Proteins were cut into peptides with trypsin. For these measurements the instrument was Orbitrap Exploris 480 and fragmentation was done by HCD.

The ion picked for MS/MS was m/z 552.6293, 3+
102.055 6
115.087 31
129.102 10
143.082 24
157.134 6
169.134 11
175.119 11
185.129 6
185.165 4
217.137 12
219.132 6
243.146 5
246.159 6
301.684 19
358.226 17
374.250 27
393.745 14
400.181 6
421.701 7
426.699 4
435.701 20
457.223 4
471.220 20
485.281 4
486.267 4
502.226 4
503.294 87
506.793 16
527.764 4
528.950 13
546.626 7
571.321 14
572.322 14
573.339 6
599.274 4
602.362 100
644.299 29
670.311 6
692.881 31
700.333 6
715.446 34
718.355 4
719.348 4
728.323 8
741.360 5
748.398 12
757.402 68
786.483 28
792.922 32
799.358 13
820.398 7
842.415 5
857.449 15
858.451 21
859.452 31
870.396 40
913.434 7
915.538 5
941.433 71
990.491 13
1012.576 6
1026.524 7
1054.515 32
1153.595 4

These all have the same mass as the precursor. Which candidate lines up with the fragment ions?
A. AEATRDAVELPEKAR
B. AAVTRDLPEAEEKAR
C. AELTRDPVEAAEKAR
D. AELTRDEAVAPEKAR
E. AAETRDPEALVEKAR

E, sequence AAETRDPEALVEKAR. Matches among the b and y ions: 10 for A, 8 for B, 7 for C, 7 for D and 25 for E.

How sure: very high, 99%
Interpreted peaks: 102.055 (imm(E)), 115.087 (a2), 143.082 (b2), 157.134 (int. AL-CO), 175.119 (y1), 185.129 (int. AL), 243.146 (y4-H2O++), 246.159 (y2), 301.684 (y5++), 358.226 (y6++), 374.250 (y3), 393.745 (y7++), 426.699 (b8-H2O++), 435.701 (b8++), 471.220 (b9++), 485.281 (y4-H2O), 486.267 (y4-NH3), 502.226 (int. ETRD), 503.294 (y4), 506.793 (y9++), 527.764 (b10++), 528.950 (y14+++), 546.626 (p-H2O+++), 602.362 (y5), 644.299 (b6), 692.881 (y12++), 715.446 (y6), 741.360 (b7), 748.398 (y13-H2O++), 757.402 (y13++), 786.483 (y7), 792.922 (y14++), 870.396 (b8), 913.434 (a9), 941.433 (b9), 1012.576 (y9), 1026.524 (a10), 1054.515 (b10), 1153.595 (b11)